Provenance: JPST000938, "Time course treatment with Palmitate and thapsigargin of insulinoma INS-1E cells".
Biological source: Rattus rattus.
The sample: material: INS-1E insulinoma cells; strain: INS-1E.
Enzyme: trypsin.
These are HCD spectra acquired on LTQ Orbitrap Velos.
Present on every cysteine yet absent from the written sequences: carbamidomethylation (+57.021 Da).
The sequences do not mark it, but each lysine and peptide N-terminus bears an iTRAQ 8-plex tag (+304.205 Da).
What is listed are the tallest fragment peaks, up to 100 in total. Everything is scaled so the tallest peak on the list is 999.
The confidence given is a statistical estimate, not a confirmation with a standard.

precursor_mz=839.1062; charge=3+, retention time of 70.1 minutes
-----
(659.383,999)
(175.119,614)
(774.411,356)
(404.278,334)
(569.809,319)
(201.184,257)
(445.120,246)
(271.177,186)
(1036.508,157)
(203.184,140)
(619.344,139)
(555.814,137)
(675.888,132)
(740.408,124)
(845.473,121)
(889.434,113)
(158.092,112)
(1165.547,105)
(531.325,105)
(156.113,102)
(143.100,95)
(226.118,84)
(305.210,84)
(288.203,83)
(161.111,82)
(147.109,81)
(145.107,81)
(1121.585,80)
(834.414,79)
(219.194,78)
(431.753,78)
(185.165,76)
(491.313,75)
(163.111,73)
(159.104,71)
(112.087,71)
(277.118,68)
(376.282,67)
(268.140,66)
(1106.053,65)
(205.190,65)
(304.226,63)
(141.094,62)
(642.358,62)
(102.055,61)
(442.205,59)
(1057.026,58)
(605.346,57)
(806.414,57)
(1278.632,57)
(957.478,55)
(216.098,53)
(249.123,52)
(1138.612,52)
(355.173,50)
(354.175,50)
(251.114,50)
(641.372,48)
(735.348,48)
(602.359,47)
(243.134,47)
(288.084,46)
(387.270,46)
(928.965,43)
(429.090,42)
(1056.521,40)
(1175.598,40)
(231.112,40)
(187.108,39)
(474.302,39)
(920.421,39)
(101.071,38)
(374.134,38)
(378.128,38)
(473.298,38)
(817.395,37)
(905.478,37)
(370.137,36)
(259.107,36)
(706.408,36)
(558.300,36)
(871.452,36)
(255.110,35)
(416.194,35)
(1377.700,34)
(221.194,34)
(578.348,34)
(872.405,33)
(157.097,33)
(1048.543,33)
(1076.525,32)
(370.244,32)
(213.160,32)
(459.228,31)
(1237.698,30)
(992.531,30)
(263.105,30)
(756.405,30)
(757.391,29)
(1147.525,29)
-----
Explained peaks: 175.119 = y1, 288.203 = y2, 387.270 = y3, 474.302 = y4, 531.325 = y5, 602.359 = y6, 659.383 = y7, 774.411 = y8, 889.434 = y9, 1036.508 = y10, 1165.547 = y11, 1278.632 = y12, 1377.700 = y13, 1056.521 = y19^2, 404.278 = b1, 491.313 = b2, 578.348 = b3, 706.408 = b4, 431.753 = b5^2, 1138.612 = b7, 569.809 = b7^2, 1237.698 = b8, 619.344 = b8^2, 675.888 = b9^2, 740.408 = b10^2, 871.452 = b12^2, 928.965 = b13^2, 957.478 = b14^2, 158.092 = y1-NH3, 271.177 = y2-NH3, 370.244 = y3-NH3, 641.372 = y7-H2O, 642.358 = y7-NH3, 756.405 = y8-H2O, 757.391 = y8-NH3, 872.405 = y9-NH3, 1147.525 = y11-H2O, 473.298 = b2-H2O, 845.473 = b5-NH3, 992.531 = b6-NH3, 1121.585 = b7-NH3, 1106.053 = b18-NH3^2, 376.282 = a1, 185.165 = int. VI-CO, 187.108 = int. SV, 213.160 = int. VI, 216.098 = int. SQ, 243.134 = int. IE, 249.123 = int. FE-CO, 259.107 = int. FE-H2O, 263.105 = int. FD, 277.118 = int. FE, 288.084 = int. DDG, 378.128 = int. FDD, 459.228 = int. SSQR, 101.071 = immonium Q, 102.055 = immonium E, 112.087 = immonium R-NH3, 305.210 = whole tag, 1057.026 = y19^2 13C
Likeliest peptide: VSSQRFEVIEFDDGAGSVLR
Conf.: 99%
Bond coverage: 18 of 19
From protein: Receptor-type tyrosine-protein phosphatase F (Ptprf, Q64604)
Position in protein: 73-92
Order not fixed by the main ion series: F6-E7